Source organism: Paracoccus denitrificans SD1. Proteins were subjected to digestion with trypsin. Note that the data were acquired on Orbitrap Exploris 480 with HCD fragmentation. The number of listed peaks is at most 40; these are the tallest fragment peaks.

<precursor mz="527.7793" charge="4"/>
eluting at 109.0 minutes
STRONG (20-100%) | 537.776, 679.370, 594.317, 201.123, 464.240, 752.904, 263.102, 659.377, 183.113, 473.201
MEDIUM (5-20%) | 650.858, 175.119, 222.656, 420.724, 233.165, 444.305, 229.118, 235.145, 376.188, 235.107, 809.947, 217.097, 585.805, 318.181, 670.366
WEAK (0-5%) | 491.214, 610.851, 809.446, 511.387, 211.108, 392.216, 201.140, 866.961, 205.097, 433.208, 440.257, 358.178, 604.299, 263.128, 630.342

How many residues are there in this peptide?
The peptide has 18 residues.

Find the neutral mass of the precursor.
Subtract 1.00728 from the m/z and multiply the result by 4: 2107.088 Da.

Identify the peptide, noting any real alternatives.
  EVFDLFGILFSGHSDLRR (prob. 99%)

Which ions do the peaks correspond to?
175.119 → y1
201.123 → a2
205.097 → int FG
211.108 → b2-H2O
217.097 → int FS-H2O
222.656 → y3^2
229.118 → b2
235.107 → int FS
263.102 → int FD
318.181 → int LFG
358.178 → b3-H2O
376.188 → b3
392.216 → y6^2
420.724 → y7^2
433.208 → int DLFG
444.305 → y3
464.240 → y8^2
473.201 → b4-H2O
491.214 → b4
537.776 → y9^2
585.805 → y10-NH3^2
594.317 → y10^2
604.299 → b5
650.858 → y11^2
670.366 → y12-H2O^2
679.370 → y12^2
752.904 → y13^2
809.446 → y14^2
866.961 → y15^2

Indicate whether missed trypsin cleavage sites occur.
1 in total, after R17.

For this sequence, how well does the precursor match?
The calculated m/z comes out at 527.7785, for an error of +1.4 ppm.

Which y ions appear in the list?
y1, y3, y6, y7, y8, y9, y10, y11, y12, y13, y14 and y15.